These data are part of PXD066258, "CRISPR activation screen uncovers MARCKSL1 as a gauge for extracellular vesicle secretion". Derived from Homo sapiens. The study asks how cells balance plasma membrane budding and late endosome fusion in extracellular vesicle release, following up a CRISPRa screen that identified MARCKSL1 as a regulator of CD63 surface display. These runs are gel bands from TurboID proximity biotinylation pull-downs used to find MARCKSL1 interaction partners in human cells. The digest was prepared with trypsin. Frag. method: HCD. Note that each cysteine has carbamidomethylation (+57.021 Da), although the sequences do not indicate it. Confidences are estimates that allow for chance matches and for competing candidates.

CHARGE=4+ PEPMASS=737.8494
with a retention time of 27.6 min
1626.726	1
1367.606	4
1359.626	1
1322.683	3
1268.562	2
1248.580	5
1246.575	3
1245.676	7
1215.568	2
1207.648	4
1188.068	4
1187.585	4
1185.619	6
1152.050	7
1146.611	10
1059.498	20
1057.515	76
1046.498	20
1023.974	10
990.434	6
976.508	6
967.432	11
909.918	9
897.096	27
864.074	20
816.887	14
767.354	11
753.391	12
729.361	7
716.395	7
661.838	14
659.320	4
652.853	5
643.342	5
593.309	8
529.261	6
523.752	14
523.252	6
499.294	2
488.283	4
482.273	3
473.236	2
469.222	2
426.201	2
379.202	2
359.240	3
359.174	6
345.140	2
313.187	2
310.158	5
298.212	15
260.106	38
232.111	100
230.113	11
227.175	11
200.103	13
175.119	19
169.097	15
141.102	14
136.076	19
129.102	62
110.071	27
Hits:
- CVVSEAGKALDMSYDHKPEDEVELAR (prob. 99%)
Mods: only the fixed ones
Elemental formula: C124H198N34O45S2
Calculated monoisotopic mass: 2947.3692 Da
Explained intensity: 55%
Source protein: Protein phosphatase 1G (PPM1G, O15355)
Species: Homo sapiens
Order not fixed by the main ion series: C1-V2, S4-A6, G7-A9, M12-D15, P18-D20, E21-V22, L24-A25
Fragment ions:
* 232.111 = a2
* 1057.515 = y9
* 260.106 = b2
* 897.096 = y24+++
* 110.071 = H immonium
* 864.074 = y23+++
* 136.076 = Y immonium
* 175.119 = y1
* 661.838 = y11++
* 967.432 = y16++
* 1023.974 = y17++
* 909.918 = y15++
* 593.309 = y10++
* 716.395 = y6
* 1152.050 = y20++
* 359.174 = b3
* 1185.619 = y10
* 529.261 = y9++
* 488.283 = y4
* 359.240 = y3
* 345.140 = internal SEAG
* 1626.726 = b15